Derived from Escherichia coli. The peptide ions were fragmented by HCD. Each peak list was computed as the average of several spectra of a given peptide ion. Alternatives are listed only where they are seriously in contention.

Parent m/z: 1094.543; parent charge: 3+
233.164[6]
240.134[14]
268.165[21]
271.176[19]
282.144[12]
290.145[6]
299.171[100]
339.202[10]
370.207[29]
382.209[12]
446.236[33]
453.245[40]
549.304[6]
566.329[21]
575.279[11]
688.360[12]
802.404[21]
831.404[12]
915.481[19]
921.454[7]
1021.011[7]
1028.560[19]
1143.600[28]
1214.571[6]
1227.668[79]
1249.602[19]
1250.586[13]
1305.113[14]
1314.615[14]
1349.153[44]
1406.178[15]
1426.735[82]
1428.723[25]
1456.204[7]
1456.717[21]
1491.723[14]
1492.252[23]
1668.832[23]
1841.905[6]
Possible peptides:
1) NALATIAQAQEESLGDN[Deamidated]KPADDLLNLEGVDR | 90%
Modified residues: deamidation on N17
Chemical formula: C137H225N39O54
Calculated mass: 3280.6059 Da
Share of listed intensity explained: 63%
Cleavages seen: 14 of 30
Taxon: Escherichia coli
Order not fixed by the main ion series: N1-L3, I6-A9, Q10-L14, G15-K18, P19-D21, G28-V29, D30-R31
Fragment assignments: 271.18 [a3], 282.14 [b3-NH3], 290.15 [y2], 299.17 [b3], 370.21 [b4], 446.24 [y4], 453.25 [b5-H2O], 566.33 [b6-H2O], 575.28 [y5], 688.36 [y6], 802.40 [y7], 915.48 [y8], 921.45 [y17++], 1028.56 [y9], 1143.60 [y10], 1214.57 [y22++], 1305.11 [y24-H2O++], 1406.18 [y26++], 1426.74 [y13], 1456.72 [y27++], 1492.25 [y28++], 1841.91 [y17]